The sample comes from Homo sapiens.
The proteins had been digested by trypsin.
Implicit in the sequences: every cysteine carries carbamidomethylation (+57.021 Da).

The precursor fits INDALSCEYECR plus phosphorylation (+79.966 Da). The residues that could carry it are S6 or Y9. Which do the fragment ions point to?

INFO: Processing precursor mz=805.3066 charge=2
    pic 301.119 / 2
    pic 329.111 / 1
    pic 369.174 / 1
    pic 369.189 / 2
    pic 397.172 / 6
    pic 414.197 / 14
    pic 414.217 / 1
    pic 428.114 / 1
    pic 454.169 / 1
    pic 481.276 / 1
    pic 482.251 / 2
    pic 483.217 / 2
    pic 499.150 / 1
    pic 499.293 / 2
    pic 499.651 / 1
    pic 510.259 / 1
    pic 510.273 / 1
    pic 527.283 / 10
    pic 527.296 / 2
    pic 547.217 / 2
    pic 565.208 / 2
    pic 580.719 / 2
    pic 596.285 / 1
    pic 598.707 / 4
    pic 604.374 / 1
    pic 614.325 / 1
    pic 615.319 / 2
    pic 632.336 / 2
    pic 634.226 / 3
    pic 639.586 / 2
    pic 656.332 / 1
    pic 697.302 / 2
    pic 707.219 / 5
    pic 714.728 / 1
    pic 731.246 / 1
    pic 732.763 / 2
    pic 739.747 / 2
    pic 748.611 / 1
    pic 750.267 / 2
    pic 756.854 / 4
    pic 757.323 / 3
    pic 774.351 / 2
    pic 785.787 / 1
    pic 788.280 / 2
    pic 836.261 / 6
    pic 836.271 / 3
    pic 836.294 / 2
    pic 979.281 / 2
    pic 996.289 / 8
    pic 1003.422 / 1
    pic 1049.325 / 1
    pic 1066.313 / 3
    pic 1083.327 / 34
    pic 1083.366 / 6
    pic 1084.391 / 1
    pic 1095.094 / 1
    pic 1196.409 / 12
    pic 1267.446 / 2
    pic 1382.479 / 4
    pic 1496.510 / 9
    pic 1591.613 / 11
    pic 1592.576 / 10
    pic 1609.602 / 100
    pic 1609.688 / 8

The assignment to Y9 agrees with y4 at 707.219, y5 at 836.261 and y6 at 996.289, while the assignment to S6 does not. The answer is Y9, corresponding to INDALSCEY(ph)ECR.

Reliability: very high, 99%
What each peak is: b4-NH3 = 397.172, b4 = 414.197, b5-NH3 = 510.259, b5 = 527.283, y8(2+) = 598.707, y9(2+) = 634.226, y4 = 707.219, y11-H2O(2+) = 739.747, b7-NH3 = 757.323, b7 = 774.351, y5 = 836.261, y6-NH3 = 979.281, y6 = 996.289, y7-NH3 = 1066.313, y7 = 1083.327, y8 = 1196.409, y9 = 1267.446, y10 = 1382.479, y11 = 1496.510, p = 1609.602